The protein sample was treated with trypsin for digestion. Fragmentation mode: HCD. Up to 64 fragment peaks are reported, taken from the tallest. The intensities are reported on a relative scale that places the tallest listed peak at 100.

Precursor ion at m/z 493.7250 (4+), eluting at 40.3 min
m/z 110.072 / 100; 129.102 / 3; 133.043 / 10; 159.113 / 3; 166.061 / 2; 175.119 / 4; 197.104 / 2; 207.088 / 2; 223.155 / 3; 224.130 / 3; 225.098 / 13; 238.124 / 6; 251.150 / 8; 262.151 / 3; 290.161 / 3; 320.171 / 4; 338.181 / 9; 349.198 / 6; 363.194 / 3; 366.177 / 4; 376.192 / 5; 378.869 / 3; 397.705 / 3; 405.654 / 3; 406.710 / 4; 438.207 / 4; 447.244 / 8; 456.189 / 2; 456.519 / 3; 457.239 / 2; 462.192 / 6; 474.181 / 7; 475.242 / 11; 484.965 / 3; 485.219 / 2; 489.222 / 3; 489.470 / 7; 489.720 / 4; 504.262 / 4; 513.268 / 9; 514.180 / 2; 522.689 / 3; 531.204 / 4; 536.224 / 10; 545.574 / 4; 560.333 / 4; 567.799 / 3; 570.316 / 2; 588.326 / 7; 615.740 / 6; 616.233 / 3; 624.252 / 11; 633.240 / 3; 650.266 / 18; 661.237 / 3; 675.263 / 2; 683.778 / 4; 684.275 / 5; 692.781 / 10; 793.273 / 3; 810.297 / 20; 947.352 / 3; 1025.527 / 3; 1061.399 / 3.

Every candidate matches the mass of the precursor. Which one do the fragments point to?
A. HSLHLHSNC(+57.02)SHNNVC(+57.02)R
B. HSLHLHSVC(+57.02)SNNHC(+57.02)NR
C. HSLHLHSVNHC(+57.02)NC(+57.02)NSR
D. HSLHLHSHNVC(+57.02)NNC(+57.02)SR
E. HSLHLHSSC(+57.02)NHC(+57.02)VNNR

Chosen: C (HSLHLHSVNHC(+57.02)NC(+57.02)NSR).

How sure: very high
Assigned peaks: imm H (110.07) | imm C(cam) (133.04) | y1 (175.12) | a2 (197.10) | b2-18 (207.09) | int. LH-28 (223.16) | b2 (225.10) | b4(2+) (238.12) | int. LH (251.15) | y2 (262.15) | b3-18 (320.17) | b3 (338.18) | b6(2+) (363.19) | y3 (376.19) | b7-18(2+) (397.71) | y6(2+) (405.65) | b7(2+) (406.71) | int. HSVN (438.21) | b8-18(2+) (447.24) | y11(3+) (462.19) | y7(2+) (474.18) | b4 (475.24) | precursor-18(4+) (489.22) | precursor-17(4+) (489.47) | precursor-17(4+) 13C (489.72) | b9-18(2+) (504.26) | b9(2+) (513.27) | y8-17(2+) (522.69) | y8(2+) (531.20) | y4 (536.22) | y13(3+) (545.57) | a5 (560.33) | b5-18 (570.32) | b5 (588.33) | y10-17(2+) (615.74) | y10(2+) (624.25) | y5-17 (633.24) | y5 (650.27) | y11-18(2+) (683.78) | y11-17(2+) (684.28) | y11(2+) (692.78) | y6-17 (793.27) | y6 (810.30) | y7 (947.35) | b9 (1025.53) | y8 (1061.40)